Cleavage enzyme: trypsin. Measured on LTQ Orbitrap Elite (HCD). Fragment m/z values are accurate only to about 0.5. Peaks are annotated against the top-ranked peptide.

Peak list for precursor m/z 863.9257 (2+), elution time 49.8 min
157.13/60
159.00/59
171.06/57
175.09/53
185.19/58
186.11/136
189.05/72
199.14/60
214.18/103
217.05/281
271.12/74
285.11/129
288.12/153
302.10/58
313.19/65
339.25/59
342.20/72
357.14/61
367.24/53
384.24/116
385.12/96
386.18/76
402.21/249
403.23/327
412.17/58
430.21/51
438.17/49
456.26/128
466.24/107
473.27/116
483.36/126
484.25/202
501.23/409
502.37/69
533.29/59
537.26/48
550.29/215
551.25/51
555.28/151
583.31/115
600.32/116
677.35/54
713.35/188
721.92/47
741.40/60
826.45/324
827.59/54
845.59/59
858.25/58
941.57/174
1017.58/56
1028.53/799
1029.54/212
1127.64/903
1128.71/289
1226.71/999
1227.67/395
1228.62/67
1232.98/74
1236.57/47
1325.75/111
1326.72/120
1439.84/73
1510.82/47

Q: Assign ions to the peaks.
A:
mz,ion
175.09,y1 +R
403.23,y3 +PM
550.29,y4 +F
713.35,y5 +Y
826.45,y6 +I
941.57,y7 +D
1028.53,y8 +S
1127.64,y9 +V
1226.71,y10 +V
1325.75,y11 +V
1439.84,y12 +N
1510.82,y13 +A
217.05,b2 +SE
288.12,b3 +A
402.21,b4 +N
501.23,b5 +V
600.32,b6 +V
157.13,y1-H2O
533.29,y4-NH3
555.28,y9-H2O(2+)
199.14,b2-H2O
271.12,b3-NH3
384.24,b4-H2O
483.36,b5-H2O
484.25,b5-NH3
583.31,b6-NH3
189.05,a2
473.27,a5
502.37,b5 13C
551.25,y4 13C
827.59,y6 13C
1029.54,y8 13C
1128.71,y9 13C
1227.67,y10 13C

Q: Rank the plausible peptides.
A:
1. SEANVVVSDIYFPMR | 99%

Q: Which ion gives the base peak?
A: That's y10 at m/z 1226.71, in other words the last 10 residues (VVSDIYFPMR), charge 1+.

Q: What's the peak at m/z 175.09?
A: m/z 175.09 is identified as y1, representing the last residue (R), charge 1+.

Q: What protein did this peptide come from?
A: TPR repeat-containing protein (Ccel_3444, B8I1U7, Ruminiclostridium cellulolyticum), residues 109 to 123.